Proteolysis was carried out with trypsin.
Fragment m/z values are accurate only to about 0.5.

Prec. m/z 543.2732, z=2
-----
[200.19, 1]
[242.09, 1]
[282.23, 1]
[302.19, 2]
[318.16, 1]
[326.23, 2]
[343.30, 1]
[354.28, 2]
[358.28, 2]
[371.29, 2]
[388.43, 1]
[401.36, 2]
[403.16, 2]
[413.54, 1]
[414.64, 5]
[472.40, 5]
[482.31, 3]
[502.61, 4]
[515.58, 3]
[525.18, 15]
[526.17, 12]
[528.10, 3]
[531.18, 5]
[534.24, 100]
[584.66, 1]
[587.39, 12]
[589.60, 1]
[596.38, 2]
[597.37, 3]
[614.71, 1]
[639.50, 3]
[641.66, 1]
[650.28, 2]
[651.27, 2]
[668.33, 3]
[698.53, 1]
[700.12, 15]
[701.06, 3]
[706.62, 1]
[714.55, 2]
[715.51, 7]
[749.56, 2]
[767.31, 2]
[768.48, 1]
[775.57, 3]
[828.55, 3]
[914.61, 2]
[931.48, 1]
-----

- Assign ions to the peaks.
  534.24 [p-H2O²⁺] | 587.39 [y5] | 715.51 [y6] | 472.40 [y4] | 828.55 [y7] | 668.33 [b6-NH3] | 482.31 [b4-NH3] | 597.37 [b5-NH3] | 354.28 [b3-NH3] | 302.19 [y2] | 914.61 [b8-NH3] | 371.29 [b3] | 401.36 [y3]

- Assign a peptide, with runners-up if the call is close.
  QEIQDAVM[Oxidation]K[Label:13C(6)15N(2)] (confidence 99%)